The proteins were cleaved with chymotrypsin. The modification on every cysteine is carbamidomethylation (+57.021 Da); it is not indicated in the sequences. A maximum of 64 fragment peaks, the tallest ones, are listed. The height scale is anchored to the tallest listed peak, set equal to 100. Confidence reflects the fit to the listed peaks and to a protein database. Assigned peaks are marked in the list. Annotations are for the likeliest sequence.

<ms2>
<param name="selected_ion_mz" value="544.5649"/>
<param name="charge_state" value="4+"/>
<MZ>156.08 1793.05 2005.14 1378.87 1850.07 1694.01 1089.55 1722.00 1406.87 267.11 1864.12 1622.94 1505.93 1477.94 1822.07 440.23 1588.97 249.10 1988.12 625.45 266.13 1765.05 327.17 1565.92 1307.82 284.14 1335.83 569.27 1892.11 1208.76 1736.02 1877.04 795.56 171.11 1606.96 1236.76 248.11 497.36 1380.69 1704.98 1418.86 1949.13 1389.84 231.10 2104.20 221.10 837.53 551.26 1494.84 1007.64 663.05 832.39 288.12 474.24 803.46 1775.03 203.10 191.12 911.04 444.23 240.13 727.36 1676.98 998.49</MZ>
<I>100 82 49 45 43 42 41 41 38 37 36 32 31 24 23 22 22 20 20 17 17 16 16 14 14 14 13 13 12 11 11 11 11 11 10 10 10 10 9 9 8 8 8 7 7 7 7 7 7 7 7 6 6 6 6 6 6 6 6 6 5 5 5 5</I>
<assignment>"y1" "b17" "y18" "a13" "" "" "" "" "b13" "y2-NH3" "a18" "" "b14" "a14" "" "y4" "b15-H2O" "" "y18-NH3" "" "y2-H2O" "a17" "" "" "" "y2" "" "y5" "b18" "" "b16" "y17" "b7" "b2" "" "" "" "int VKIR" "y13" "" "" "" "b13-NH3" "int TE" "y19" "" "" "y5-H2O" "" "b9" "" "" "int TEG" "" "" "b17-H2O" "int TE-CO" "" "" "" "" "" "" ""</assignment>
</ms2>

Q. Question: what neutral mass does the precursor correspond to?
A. Using (m/z − 1.00728) × 4, the mass is 2174.230 Da.

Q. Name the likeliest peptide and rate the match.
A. AVKIRVKPDRSGVVTEGVQH [confident, 99%]